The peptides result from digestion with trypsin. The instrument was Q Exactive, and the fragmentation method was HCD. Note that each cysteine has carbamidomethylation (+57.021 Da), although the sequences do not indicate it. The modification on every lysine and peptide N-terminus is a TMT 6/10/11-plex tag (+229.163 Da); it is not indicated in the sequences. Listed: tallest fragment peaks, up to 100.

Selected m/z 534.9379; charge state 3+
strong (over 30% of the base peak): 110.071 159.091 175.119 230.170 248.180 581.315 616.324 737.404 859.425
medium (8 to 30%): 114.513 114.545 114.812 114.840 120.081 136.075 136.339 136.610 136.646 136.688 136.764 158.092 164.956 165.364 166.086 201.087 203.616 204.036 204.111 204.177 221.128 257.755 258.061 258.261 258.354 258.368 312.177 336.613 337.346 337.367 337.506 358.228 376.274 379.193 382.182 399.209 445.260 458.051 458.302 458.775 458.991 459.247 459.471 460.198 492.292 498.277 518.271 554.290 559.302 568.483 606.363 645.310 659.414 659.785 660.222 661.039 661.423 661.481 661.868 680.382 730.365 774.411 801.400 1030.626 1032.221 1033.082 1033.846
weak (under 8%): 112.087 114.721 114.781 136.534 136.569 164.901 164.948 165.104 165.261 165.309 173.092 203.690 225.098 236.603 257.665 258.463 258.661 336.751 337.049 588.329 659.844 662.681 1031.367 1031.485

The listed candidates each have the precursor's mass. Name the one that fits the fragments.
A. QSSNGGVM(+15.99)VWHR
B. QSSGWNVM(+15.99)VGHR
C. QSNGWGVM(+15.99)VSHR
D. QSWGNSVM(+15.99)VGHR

Option: C; peptide: QSNGWGVM(+15.99)VSHR.

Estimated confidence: very strong, 99%
Matched peaks: 110.07 Imm-H | 112.09 Imm-R-NH3 | 158.09 y1-NH3 | 159.09 Imm-W | 175.12 y1 | 230.17 cleaved tag | 312.18 y2 | 358.23 b1 | 382.18 y3-NH3 | 399.21 y3 | 445.26 b2 | 498.28 y4 | 559.30 b3 | 581.32 y5-CH4SO | 588.33 a4 | 616.32 b4 | 645.31 y5 | 680.38 y6-CH4SO | 737.40 y7-CH4SO | 801.40 y7 | 859.43 b6